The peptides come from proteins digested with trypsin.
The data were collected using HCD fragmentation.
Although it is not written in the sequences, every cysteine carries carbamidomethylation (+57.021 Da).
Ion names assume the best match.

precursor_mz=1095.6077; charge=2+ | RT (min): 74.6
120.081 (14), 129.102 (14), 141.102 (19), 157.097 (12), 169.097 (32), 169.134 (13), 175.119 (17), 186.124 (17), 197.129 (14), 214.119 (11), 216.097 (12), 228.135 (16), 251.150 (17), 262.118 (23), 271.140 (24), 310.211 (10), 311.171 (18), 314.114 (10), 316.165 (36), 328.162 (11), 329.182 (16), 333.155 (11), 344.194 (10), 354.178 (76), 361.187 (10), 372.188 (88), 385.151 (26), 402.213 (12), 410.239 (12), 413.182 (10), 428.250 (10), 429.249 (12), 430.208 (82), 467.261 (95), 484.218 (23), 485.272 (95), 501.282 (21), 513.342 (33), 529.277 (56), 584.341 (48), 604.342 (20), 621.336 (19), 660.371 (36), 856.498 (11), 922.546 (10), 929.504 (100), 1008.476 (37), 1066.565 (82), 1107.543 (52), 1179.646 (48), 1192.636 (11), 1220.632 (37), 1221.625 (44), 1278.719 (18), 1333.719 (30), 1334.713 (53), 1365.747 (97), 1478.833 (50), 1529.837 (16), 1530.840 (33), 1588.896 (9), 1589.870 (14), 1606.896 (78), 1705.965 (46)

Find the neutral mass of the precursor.
Neutral mass = 2 × (m/z − 1.00728) = 2189.201 Da.

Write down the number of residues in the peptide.
The peptide is 19 residues long.

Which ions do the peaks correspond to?
  175.119 y1 +R
  604.342 y5
  929.504 y8 +PVE
  1066.565 y9 +H
  1179.646 y10 +I
  1278.719 y11 +V
  1365.747 y12 +S
  1478.833 y13 +I
  1606.896 y14 +Q
  1705.965 y15 +V
  157.097 b1 +(carb)-L
  271.140 b2 +N
  372.188 b3 +T
  485.272 b4 +L
  584.341 b5 +V
  1589.870 y14-NH3
  354.178 b3-H2O
  467.261 b4-H2O
  129.102 a1
  344.194 a3
  169.134 internal-PV-CO
  197.129 internal-PV
  216.097 internal-NT
  228.135 internal-VQ
  251.150 internal-IH
  311.171 internal-NTL-H2O
  329.182 internal-NTL
  428.250 internal-NTLV

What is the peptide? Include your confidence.
(carb)-LNTLVQISVIHPVEQSLTR
Probability correct: 0.90

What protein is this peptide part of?
Inositol polyphosphate 4-phosphatase type II (INPP4B, O15327), residues 59 to 77.

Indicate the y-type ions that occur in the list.
y1, y5, y8, y9, y10, y11, y12, y13, y14 and y15.

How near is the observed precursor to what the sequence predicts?
Theoretical m/z = 1095.6157, thus error = -7.3 ppm.